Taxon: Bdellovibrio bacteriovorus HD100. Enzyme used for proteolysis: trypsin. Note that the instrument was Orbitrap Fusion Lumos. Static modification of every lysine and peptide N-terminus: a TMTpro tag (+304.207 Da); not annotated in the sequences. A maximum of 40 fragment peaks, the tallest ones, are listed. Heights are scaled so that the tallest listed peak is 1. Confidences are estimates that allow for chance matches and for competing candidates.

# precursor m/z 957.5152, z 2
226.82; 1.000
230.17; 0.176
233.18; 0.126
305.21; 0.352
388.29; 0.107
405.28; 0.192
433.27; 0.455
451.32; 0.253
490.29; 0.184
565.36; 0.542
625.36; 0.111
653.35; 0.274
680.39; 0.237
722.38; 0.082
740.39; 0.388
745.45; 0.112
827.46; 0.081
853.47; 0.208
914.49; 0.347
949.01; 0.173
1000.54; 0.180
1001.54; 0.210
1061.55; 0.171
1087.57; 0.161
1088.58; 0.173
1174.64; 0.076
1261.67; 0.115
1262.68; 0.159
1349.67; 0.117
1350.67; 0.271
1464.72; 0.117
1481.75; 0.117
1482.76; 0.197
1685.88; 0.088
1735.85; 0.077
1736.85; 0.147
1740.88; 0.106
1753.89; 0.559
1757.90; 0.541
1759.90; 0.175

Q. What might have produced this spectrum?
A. QGYSLFSFDNK
Posterior probability: 99%

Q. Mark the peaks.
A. 451.32 [y(1)+ +K], 565.36 [y(2)+ +N], 680.39 [y(3)+ +D], 827.46 [y(4)+ +F], 914.49 [y(5)+ +S], 1061.55 [y(6)+ +F], 1174.64 [y(7)+ +L], 1261.67 [y(8)+ +S], 1481.75 [y(10)+ +GY], 433.27 [b(1)+ +Q], 490.29 [b(2)+ +G], 653.35 [b(3)+ +Y], 740.39 [b(4)+ +S], 853.47 [b(5)+ +L], 1000.54 [b(6)+ +F], 1087.57 [b(7)+ +S], 1349.67 [b(9)+ +FD], 1464.72 [y(10)-NH3+], 722.38 [b(4)-H2O+], 405.28 [a(1)+], 625.36 [a(3)+], 305.21 [intact tag], 1001.54 [b(6)+ isotope], 1088.58 [b(7)+ isotope], 1262.68 [y(8)+ isotope], 1482.76 [y(10)+ isotope]

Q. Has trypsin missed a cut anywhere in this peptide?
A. The peptide contains none.

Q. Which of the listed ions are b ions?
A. b1, b2, b3, b4, b5, b6, b7 and b9.

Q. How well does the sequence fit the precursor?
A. m/z calculated: 957.5163. Resulting error: -1.1 ppm.

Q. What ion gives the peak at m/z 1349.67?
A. mz=1349.67; ion=b(9)+; description=the first 9 residues (QGYSLFSFD), charge 1+